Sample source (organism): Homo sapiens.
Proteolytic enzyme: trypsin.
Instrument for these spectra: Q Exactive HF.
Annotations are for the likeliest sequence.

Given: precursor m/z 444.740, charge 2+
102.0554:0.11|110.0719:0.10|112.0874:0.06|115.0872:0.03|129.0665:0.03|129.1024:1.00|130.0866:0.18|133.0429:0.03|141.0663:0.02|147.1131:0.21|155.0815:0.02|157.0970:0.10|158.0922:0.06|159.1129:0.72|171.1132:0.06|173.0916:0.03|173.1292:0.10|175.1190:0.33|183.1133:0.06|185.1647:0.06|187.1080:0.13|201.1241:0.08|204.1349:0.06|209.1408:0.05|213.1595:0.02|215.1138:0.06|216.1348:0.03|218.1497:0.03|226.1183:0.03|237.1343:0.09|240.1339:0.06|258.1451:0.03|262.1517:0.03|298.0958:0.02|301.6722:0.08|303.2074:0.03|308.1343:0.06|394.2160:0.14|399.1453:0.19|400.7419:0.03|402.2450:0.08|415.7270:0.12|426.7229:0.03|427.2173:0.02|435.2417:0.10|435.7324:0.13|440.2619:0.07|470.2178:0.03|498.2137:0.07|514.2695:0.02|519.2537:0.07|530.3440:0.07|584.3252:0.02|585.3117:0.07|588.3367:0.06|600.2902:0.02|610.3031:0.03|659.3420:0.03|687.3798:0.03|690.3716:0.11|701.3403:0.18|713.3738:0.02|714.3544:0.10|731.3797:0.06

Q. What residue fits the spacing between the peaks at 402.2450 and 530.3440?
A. The separation is 128.0990, consistent with lysine (K) at residue mass 128.0950.

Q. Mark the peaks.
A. y1 +R at 175.1190, y4 +GGI at 402.2450, y5 +K at 530.3440, y6 +C(+57.02) at 690.3716, y7++ +P at 394.2160, b7 at 714.3544, y1-NH3 at 158.0922, a2 at 171.1132, precursor-H2O++ at 435.7324, imm. R-NH3 at 112.0874, imm. C(cam) at 133.0429

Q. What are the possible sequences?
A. TPC(+57.02)KGGIR - 0.99

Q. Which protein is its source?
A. Glutamate dehydrogenase 2, mitochondrial (GLUD2, P49448), residues 144 to 151; it is shared, with other genes numbering 1.